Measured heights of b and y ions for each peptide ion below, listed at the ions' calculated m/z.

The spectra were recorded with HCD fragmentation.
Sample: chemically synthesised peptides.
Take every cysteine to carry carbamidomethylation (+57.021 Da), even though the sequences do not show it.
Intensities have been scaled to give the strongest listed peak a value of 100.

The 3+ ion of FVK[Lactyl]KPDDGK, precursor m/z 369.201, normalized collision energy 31
147.113	11	y1
160.084	1	y3(2+)
204.134	61	y2
247.144	13	b2
266.124	5	y5(2+)
288.181	1	b4(2+)
319.161	27	y3
330.172	3	y6(2+)
336.708	8	b5(2+)
394.221	2	b6(2+)
430.230	100	y7(2+)
434.188	7	y4
447.260	3	b3
451.735	2	b7(2+)
479.764	37	y8(2+)
531.241	77	y5
575.355	1	b4
659.336	24	y6
672.408	1	b5
787.435	1	b6
859.452	4	y7

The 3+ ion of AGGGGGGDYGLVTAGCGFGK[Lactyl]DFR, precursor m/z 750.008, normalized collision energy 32
129.066	10	b2
175.119	81	y1
186.087	27	b3
219.111	15	y3(2+)
243.109	2	b4
319.169	7	y4(2+)
322.187	38	y2
357.152	8	b6
421.214	5	y6(2+)
449.725	6	y7(2+)
529.200	11	b8
637.330	15	y4
644.293	2	y11(2+)
692.263	6	b9
694.352	100	y5
749.285	19	b10
841.420	23	y6
862.369	52	b11
898.442	37	y7
961.437	4	b12
1031.968	28	y20(2+)
1058.472	4	y8
1062.485	4	b13
1115.494	28	y9

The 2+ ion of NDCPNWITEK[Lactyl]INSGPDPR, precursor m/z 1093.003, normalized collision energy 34
175.119	14	y1
230.077	3	b2
272.172	100	y2
541.273	3	y5
628.305	2	y6
742.348	8	y7
855.432	5	y8
1055.548	7	y9
1184.591	5	y10
1285.638	21	y11
1398.722	9	y12
1584.802	2	y13
1795.897	4	y15

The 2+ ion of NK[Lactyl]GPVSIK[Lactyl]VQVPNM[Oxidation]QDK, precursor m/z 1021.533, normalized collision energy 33
147.113	7	y1
315.166	49	b2
372.188	17	b3
390.198	4	y3
537.234	7	y4
568.309	7	b5
748.329	100	y6
847.398	19	y7
975.456	9	y8
1074.525	22	y9
1274.641	18	y10
1387.725	5	y11
1474.757	15	y12
1727.900	6	y15

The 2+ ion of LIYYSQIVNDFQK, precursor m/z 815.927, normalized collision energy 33
147.113	32	y1
227.175	100	b2
275.171	23	y2
390.239	24	b3
422.240	22	y3
537.267	17	y4
651.310	45	y5
750.378	56	y6
863.462	23	y7
991.521	10	y8
1078.553	46	y9
1241.616	17	y10
1404.679	12	y11